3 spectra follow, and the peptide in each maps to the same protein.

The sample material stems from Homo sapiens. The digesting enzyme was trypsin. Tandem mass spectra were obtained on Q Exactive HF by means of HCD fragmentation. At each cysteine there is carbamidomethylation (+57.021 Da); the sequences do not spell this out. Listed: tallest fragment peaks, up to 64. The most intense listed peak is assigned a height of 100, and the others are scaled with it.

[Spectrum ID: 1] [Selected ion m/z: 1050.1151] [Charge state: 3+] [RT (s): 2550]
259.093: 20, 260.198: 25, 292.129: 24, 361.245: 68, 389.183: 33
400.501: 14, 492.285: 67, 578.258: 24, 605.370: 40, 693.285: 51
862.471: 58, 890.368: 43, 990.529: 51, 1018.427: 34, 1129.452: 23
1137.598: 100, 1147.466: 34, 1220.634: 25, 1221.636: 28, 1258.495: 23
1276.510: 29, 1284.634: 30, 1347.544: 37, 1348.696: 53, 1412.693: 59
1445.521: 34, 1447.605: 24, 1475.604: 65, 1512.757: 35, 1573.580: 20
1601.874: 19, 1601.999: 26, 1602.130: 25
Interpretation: ERYEDS(ph)QQEEAQYGAM(ox)FQEQLMTLK
Conf.: firm
Ion assignments: 259.093 = int EE, 260.198 = y2+, 292.129 = int QY, 361.245 = y3+, 492.285 = y4+, 578.258 = b4+, 605.370 = y5+, 693.285 = b5+, 862.471 = y7+, 890.368 = b7-H3PO4+, 990.529 = y8+, 1018.427 = b8-H3PO4+, 1137.598 = y9+, 1147.466 = b9-H3PO4+, 1220.634 = y10-CH4SO+, 1221.636 = y10-CH4SO+ isotope, 1276.510 = b10-H3PO4+, 1284.634 = y10+, 1347.544 = b11-H3PO4+, 1348.696 = y12-CH4SO+, 1412.693 = y12+, 1445.521 = b11+, 1475.604 = b12-H3PO4+, 1573.580 = b12+

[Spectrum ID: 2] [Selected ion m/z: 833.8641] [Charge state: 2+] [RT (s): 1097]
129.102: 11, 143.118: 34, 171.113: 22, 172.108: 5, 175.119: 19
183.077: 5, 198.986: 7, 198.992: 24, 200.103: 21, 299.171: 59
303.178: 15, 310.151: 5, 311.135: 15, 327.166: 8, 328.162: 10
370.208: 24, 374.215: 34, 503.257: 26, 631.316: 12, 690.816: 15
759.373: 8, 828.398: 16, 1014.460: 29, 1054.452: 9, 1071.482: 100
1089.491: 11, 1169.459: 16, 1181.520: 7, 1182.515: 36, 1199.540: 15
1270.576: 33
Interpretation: AVQAQGGES(ph)QQEAQR
Conf.: firm
Ion assignments: 143.118 = a2+, 171.113 = b2+, 172.108 = int QA-CO, 175.119 = y1+, 200.103 = int QA, 299.171 = b3+, 303.178 = y2+, 328.162 = int QAQ, 370.208 = b4+, 374.215 = y3+, 503.257 = y4+, 631.316 = y5+, 759.373 = y6+, 828.398 = y7-H3PO4+, 1014.460 = y9-H3PO4+, 1071.482 = y10-H3PO4+, 1169.459 = y10+, 1199.540 = y11-H3PO4+, 1270.576 = y12-H3PO4+

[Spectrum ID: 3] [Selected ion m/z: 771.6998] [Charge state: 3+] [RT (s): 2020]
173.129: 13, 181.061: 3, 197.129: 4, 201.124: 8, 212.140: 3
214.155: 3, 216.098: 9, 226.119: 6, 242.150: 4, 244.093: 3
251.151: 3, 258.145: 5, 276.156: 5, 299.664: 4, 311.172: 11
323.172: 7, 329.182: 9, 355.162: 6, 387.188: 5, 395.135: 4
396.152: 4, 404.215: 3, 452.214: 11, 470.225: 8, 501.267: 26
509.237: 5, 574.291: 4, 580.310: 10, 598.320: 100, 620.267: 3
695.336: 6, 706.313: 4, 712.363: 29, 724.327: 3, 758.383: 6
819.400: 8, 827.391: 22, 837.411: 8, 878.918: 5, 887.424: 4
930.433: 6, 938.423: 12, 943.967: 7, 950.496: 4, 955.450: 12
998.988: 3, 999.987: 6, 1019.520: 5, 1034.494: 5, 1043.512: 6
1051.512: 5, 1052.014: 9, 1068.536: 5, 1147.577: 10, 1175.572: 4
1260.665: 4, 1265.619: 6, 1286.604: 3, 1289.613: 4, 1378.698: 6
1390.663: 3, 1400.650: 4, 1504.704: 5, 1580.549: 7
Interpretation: LSQLEEHLS(ph)QLQDNPPQEK
Conf.: firm
Ion assignments: 173.129 = a2+, 201.124 = b2+, 214.155 = int QL-CO, 216.098 = int SQ, 226.119 = int PQ, 242.150 = int QL, 244.093 = int QD, 251.151 = int HL, 258.145 = y2-H2O+, 276.156 = y2+, 299.664 = y5++, 311.172 = b3-H2O+, 323.172 = int PPQ, 329.182 = b3+, 355.162 = int PQE, 387.188 = y3-NH3+, 396.152 = int EEH, 404.215 = y3+, 452.214 = int PPQE, 501.267 = y4+, 509.237 = int LEEH, 574.291 = b10-H3PO4++, 580.310 = y5-H2O+, 598.320 = y5+, 695.336 = y6-NH3+, 712.363 = y6+, 758.383 = y13-H3PO4++, 819.400 = b7-H2O+, 827.391 = y7+, 837.411 = b7+, 887.424 = y15-H3PO4++, 938.423 = y8-NH3+, 943.967 = y16-H3PO4++, 950.496 = b8+, 955.450 = y8+, 1019.520 = b9-H3PO4+, 1051.512 = y9-NH3+, 1068.536 = y9+, 1147.577 = b10-H3PO4+, 1260.665 = b11-H3PO4+, 1265.619 = y11-H3PO4+, 1378.698 = y12-H3PO4+

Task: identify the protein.
Nuclear mitotic apparatus protein 1 (NUMA1, Q14980).